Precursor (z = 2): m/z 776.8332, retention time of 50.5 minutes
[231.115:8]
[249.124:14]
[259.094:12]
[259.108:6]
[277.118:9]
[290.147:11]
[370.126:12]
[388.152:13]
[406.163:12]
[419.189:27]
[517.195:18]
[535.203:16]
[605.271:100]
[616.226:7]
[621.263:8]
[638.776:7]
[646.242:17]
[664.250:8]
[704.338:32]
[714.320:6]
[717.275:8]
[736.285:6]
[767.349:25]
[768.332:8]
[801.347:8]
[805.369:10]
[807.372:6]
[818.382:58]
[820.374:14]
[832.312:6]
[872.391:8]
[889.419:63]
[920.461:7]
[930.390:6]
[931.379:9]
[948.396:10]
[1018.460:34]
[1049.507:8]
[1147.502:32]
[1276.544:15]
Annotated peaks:
290.147 y2
419.189 y3
605.271 y4
704.338 y5
818.382 y6
889.419 y7
1018.460 y8
1147.502 y9
1276.544 y10
638.776 y10++
277.118 b2
406.163 b3
535.203 b4
664.250 b5
948.396 b8
801.347 y6-NH3
872.391 y7-NH3
259.108 b2-H2O
388.152 b3-H2O
517.195 b4-H2O
646.242 b5-H2O
717.275 b6-H2O
930.390 b8-H2O
249.124 a2
259.094 internal-EE
Peptide matches: {"EFEEEANVWEDR": "99%"}
Molecular formula: C67H93N17O26
Calculated monoisotopic mass: 1551.6478 Da
Backbone bonds with an ion: 9 of 11
Precursor neutral mass: 1551.652 Da

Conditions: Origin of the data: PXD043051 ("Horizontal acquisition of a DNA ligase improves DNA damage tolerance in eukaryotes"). Taxonomy: Adineta vaga. Conditions of this sample: material: whole animal soluble protein extract. Protein cleavage by trypsin. The data come from timsTOF Pro.